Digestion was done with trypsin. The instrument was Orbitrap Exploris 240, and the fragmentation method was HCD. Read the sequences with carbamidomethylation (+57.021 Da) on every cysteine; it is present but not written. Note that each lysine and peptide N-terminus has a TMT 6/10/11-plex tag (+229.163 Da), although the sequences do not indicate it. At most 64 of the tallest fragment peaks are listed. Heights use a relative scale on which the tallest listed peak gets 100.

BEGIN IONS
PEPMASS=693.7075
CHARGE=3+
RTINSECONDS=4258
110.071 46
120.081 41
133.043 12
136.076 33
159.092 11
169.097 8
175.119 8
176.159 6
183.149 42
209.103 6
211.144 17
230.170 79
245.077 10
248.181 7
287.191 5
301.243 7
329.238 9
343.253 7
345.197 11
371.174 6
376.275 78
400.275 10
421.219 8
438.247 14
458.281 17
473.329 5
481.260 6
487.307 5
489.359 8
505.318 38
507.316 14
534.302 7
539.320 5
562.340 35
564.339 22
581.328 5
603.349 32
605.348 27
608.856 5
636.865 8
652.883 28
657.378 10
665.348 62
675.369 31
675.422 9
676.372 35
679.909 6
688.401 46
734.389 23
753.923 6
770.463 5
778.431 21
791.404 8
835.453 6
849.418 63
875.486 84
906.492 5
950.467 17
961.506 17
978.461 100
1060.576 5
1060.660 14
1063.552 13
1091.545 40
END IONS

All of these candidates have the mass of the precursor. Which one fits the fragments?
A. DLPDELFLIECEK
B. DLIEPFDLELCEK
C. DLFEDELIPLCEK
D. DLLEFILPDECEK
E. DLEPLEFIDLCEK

Option C.

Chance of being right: 99%
Fragment matches:
mz,ion
978.461,b6
875.486,y5
230.170,intact tag
376.275,y1
849.418,b5
665.348,y3
183.149,int. IP-CO
120.081,imm(F)
1091.545,b7
505.318,y2
605.348,b3
734.389,b4
778.431,y4
211.144,int. IP
458.281,b2
950.467,a6
438.247,y5 2+
1063.552,a7
133.043,imm(C(cam))
345.197,b1
245.077,int. ED
371.174,int. PLC
487.307,y2-H2O